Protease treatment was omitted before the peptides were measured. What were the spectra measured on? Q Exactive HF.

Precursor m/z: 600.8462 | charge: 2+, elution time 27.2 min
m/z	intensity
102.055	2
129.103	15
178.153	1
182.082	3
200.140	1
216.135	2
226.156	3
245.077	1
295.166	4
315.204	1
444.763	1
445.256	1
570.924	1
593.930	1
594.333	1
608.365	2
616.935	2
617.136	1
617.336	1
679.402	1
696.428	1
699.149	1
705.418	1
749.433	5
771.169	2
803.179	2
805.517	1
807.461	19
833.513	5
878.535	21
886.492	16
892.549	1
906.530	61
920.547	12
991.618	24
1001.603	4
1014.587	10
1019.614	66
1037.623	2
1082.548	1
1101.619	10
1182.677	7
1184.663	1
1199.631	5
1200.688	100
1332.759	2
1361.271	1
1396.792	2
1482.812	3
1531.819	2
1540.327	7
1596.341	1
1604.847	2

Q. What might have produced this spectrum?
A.
- VSKHRAQVIY (very strong)

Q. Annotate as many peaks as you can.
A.
ion	m/z
precursor	1200.688
b9	1019.614
b8	906.530
a9	991.618
a8	878.535
b7	807.461
y7	886.492
y9	1101.619
y8	1014.587
y6	749.433
y2	295.166
b9-H2O	1001.603
y1	182.082
internal SK	216.135
b5	608.365
b8-H2O 2+	444.763
b8-NH3 2+	445.256
b3	315.204
b6	679.402

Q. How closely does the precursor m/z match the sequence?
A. Since the calculated m/z is 600.8460, the error works out to +0.3 ppm.

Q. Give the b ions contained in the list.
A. b3, b5, b6, b7, b8 and b9.

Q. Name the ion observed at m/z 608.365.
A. m/z 608.365: b5, the first 5 residues (VSKHR), charge 1+.